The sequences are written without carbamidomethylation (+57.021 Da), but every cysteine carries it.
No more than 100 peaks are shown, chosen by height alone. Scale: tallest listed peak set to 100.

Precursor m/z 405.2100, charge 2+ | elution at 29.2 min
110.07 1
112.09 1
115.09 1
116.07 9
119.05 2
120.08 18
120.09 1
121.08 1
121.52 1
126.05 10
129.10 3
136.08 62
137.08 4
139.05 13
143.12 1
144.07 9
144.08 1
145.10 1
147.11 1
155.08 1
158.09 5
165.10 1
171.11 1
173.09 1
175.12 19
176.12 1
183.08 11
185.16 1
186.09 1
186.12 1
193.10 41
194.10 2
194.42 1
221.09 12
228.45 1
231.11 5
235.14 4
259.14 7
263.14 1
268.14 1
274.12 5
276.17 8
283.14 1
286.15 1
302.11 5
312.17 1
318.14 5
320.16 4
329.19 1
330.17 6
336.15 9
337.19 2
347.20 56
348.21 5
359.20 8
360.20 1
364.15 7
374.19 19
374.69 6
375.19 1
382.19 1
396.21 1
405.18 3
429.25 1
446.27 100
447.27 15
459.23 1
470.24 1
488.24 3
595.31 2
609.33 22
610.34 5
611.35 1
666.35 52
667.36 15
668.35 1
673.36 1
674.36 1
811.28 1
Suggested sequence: [Acetyl]-TGYVATR - confident, 99%
Elemental formula: C35H56N10O12
Theoretical neutral mass: 808.4079 Da
Share of listed intensity explained: 79%
Neutral mass: 808.405 Da
Peak identities:
R-NH3 immonium	112.09
a1	116.07
Y immonium	136.08
Y immonium iso1	137.08
int(VA-CO)	143.12
b1	144.07
y1-NH3	158.09
int(VA)	171.11
a2	173.09
y1	175.12
y1 iso1	176.12
b2-H2O	183.08
int(GY-CO)	193.10
int(GY-CO) iso1	194.10
int(GY)	221.09
int(YV-CO)	235.14
y2-NH3	259.14
int(YV)	263.14
y2	276.17
int(GYV)	320.16
y3-H2O	329.19
y3-NH3	330.17
a3	336.15
y3	347.20
y3 iso1	348.21
b3	364.15
precursor-H2O++	396.21
y4-NH3	429.25
y4	446.27
y4 iso1	447.27
y5	609.33
y5 iso1	610.34
y6	666.35
y6 iso1	667.36

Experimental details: The sample under study is from Homo sapiens. Tandem mass spectra were obtained by HCD.